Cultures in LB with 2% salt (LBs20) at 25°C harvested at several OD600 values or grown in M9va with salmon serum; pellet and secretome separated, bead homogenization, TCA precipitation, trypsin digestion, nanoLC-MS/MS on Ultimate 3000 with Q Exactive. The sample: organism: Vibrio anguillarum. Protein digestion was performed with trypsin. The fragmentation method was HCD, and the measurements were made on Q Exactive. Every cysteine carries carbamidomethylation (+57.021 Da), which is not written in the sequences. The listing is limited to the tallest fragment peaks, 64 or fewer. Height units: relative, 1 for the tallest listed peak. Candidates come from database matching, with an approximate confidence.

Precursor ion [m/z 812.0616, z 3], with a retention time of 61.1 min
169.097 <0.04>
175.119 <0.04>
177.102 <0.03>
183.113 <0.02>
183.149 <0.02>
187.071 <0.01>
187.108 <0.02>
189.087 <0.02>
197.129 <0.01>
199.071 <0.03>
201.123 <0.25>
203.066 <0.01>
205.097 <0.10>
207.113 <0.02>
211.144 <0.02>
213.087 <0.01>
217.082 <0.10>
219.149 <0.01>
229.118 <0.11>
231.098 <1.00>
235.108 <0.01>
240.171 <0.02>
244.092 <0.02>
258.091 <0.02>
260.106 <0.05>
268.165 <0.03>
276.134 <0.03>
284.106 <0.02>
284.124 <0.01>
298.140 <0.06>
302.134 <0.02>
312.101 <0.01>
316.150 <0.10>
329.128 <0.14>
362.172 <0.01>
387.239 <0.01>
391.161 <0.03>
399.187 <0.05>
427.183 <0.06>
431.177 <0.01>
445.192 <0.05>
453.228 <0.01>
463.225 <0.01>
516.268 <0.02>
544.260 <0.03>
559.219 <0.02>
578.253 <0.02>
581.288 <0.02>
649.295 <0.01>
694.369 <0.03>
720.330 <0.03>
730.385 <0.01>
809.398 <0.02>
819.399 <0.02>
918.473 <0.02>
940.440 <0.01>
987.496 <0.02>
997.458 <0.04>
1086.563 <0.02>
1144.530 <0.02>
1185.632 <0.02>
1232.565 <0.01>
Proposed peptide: DISEVFPGIPDHLDAAVVCPAPD
Assignment confidence: 90%
Elemental formula: C108H164N26O36S
Calculated mass: 2433.1522 Da
Bond coverage: 8 of 22
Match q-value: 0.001
Cleavage: one end was not made by the enzyme
Order not shown by the fragments: D1-I2, F6-V18, P22-D23
Fragment annotation: {"169.10": "int(PA)", "183.15": "int(IP-CO)", "187.07": "int(DA)", "189.09": "int(SE-CO)", "199.07": "int(SE-H2O)", "201.12": "a2+", "211.14": "int(IP)", "213.09": "y2-H2O+", "217.08": "int(SE)", "229.12": "b2+", "231.10": "y2+", "258.09": "int(CP)", "260.11": "int(VC)", "268.17": "int(PGI)", "284.12": "y3-H2O+", "298.14": "b3-H2O+", "302.13": "y3+", "316.15": "b3+", "329.13": "int(CPA)", "399.19": "y4+", "427.18": "b4-H2O+", "445.19": "b4+", "516.27": "a5+", "544.26": "b5+", "559.22": "y5+", "578.25": "int(PDHLD)", "649.30": "int(PDHLDA)"}